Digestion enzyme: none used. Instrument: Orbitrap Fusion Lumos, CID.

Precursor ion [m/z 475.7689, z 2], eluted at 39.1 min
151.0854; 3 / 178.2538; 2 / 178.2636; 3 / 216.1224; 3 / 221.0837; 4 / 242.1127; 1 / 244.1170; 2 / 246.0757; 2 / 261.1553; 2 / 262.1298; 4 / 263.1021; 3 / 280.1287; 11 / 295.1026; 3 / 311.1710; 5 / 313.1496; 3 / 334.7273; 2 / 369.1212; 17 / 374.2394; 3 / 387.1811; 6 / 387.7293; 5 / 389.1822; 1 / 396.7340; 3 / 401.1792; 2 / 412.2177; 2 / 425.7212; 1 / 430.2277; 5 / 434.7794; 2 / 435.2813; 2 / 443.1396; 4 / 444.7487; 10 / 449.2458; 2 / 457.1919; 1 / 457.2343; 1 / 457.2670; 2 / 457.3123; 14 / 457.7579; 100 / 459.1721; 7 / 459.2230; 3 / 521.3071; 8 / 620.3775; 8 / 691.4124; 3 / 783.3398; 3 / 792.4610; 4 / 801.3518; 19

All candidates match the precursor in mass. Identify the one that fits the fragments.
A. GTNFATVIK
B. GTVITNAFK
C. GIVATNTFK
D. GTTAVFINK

Option D, GTTAVFINK. Matching the b and y ions to the spectrum gives 2 for A, 2 for B, 0 for C and 8 for D.

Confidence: 0.99
Annotated peaks:
ion	m/z
b3-H2O	242.1127
y2	261.1553
b4-H2O	313.1496
y3	374.2394
y7-H2O 2+	387.7293
y7 2+	396.7340
b5-H2O	412.2177
b5	430.2277
y4	521.3071
y5	620.3775
y6	691.4124
y7	792.4610